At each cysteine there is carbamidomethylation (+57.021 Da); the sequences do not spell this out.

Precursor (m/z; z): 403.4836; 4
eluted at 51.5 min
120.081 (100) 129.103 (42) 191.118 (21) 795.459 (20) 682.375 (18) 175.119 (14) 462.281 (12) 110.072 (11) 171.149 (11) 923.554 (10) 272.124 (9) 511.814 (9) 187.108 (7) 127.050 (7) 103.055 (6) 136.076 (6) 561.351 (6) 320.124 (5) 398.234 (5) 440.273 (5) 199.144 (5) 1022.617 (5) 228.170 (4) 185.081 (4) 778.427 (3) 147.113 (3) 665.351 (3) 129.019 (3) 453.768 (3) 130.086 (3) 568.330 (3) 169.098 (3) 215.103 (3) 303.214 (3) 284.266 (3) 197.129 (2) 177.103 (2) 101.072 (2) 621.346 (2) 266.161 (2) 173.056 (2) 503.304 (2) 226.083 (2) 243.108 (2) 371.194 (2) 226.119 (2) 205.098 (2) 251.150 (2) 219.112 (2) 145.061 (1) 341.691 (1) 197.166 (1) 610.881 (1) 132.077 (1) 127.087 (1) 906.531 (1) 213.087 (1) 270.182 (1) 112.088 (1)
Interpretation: AFGDVVVKINQHKR (secure, 99%)
PTMs: none; Chemical formula: C72H119N23O19; Calculated monoisotopic mass: 1609.9053 Da; Error: +0.0 ppm; Intensity explained: 77%; Bonds covered: 11 of 13; Organism: Homo sapiens; Observed mass: 1609.905 Da; Residues whose order the peaks leave open: A1-F2, G3-D4
Fragment matches: 101.07 = imm. Q, 110.07 = imm. H, 112.09 = imm. R-NH3, 120.08 = imm. F, 145.06 = GD-CO internal, 171.15 = VV-CO internal, 173.06 = GD internal, 175.12 = y1, 177.10 = FG-CO internal, 187.11 = DV-CO internal, 191.12 = a2, 199.14 = VV internal, 205.10 = FG internal, 215.10 = DV internal, 219.11 = b2, 228.17 = VK internal, 243.11 = NQ internal, 266.16 = HK internal, 272.12 = GDV internal, 303.21 = y2, 320.12 = FGD internal, 341.69 = y5^2, 371.19 = GDVV internal, 398.23 = y6^2, 440.27 = y3, 453.77 = y7-NH3^2, 462.28 = y7^2, 503.30 = y8-NH3^2, 511.81 = y8^2, 561.35 = y9^2, 568.33 = y4, 610.88 = y10^2, 665.35 = y5-NH3, 682.38 = y5, 778.43 = y6-NH3, 795.46 = y6, 906.53 = y7-NH3, 923.55 = y7, 1022.62 = y8

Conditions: Origin (species): Homo sapiens. Sample details: material: peripheral blood mononuclear cells; treatment: inflammatory stimulation; extract: cytoplasmic protein fraction; method: Q Exactive, shotgun LC-MS/MS. enzyme=trypsin. The method of fragmentation was HCD.